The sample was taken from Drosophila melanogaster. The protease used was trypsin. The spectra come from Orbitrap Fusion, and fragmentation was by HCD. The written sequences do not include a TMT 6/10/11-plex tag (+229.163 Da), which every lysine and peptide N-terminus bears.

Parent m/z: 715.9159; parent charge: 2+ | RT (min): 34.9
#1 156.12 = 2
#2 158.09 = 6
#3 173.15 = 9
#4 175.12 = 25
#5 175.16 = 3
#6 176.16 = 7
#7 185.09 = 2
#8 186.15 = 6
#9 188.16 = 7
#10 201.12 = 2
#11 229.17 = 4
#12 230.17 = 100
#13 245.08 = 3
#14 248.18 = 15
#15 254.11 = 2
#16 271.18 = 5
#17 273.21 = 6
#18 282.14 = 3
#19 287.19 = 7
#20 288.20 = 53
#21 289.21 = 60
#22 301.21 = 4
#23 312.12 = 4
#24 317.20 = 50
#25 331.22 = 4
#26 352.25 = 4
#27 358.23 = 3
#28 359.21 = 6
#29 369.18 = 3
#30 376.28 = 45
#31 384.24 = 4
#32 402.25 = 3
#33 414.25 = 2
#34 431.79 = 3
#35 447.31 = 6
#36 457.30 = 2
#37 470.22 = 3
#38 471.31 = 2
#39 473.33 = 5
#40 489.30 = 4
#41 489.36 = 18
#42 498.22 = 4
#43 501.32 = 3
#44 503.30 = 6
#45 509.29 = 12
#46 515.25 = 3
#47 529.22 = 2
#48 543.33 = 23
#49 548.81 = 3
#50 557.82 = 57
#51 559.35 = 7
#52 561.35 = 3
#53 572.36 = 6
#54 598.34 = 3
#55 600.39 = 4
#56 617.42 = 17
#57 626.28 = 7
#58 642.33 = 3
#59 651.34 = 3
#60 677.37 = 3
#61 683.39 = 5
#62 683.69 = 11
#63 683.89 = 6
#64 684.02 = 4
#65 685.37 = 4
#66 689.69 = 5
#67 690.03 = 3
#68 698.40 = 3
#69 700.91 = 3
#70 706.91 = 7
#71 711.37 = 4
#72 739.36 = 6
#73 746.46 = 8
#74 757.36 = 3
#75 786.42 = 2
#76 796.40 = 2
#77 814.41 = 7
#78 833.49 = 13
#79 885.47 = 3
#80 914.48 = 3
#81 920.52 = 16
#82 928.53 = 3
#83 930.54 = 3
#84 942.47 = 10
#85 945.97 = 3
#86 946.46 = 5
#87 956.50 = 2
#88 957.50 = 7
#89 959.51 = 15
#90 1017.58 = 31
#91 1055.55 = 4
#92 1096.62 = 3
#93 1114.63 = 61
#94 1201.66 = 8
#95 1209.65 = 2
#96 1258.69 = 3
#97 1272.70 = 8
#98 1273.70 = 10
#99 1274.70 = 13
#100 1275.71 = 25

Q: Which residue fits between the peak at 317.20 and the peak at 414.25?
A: Measured gap 97.05 versus residue mass 97.05: a match to proline (P).

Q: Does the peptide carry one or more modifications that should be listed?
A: Negative.

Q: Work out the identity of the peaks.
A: [(185.09, "int PS"), (230.17, "cleaved tag"), (282.14, "int PPS"), (289.21, "a1"), (317.20, "b1"), (369.18, "int PPSS"), (376.28, "y1"), (414.25, "b2"), (489.36, "y2"), (498.22, "int PPSSE"), (509.29, "y7++"), (529.22, "int PSSEQ"), (548.81, "y8-H2O++"), (557.82, "y8++"), (598.34, "b4"), (600.39, "y3-NH3"), (617.42, "y3"), (626.28, "int PPSSEQ"), (685.37, "b5"), (706.91, "prec-H2O++"), (746.46, "y4"), (786.42, "a6"), (796.40, "b6-H2O"), (814.41, "b6"), (833.49, "y5"), (914.48, "a7"), (920.52, "y6"), (942.47, "b7"), (1017.58, "y7"), (1055.55, "b8"), (1096.62, "y8-H2O"), (1114.63, "y8")]

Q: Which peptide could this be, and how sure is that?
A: SPPSSEQLK - near certain

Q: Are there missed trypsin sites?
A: None were missed.